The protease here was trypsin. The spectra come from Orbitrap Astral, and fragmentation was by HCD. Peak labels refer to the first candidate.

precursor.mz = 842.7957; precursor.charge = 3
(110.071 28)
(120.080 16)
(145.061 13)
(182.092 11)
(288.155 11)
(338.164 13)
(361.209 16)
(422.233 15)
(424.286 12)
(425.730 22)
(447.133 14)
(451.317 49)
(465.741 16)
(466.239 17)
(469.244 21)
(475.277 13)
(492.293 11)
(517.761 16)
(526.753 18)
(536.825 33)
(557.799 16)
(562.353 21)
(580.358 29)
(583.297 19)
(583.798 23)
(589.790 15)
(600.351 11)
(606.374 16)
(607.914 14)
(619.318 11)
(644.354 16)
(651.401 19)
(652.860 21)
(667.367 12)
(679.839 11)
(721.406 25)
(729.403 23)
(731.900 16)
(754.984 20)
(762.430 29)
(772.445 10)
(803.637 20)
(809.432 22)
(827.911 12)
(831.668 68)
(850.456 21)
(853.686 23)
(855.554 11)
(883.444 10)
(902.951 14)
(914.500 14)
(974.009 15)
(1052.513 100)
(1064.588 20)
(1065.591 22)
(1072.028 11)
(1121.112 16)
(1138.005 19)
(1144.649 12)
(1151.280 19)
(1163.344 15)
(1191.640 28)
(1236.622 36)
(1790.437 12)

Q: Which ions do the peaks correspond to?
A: 1052.513 (b7), 451.317 (y1), 1236.622 (b9), 580.358 (y2), 762.430 (y4-NH3), 721.406 (b4), 1065.591 (y7 M+1), 850.456 (b5), 562.353 (y2-H2O), 1064.588 (y7), 651.401 (y3), 606.374 (b3), 447.133 (internal-N[Deamidated]ESD), 475.277 (b2-H2O)

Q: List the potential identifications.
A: [TMTpro]-STIN[Deamidated]ESDIAILGEVQAEK[TMTpro]
Probability: 0.99
Not ruled out: none

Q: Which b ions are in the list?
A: b3, b4, b5, b7 and b9.

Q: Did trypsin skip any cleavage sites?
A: No.

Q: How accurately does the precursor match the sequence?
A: We calculate m/z 842.7980, so the error is -2.7 ppm.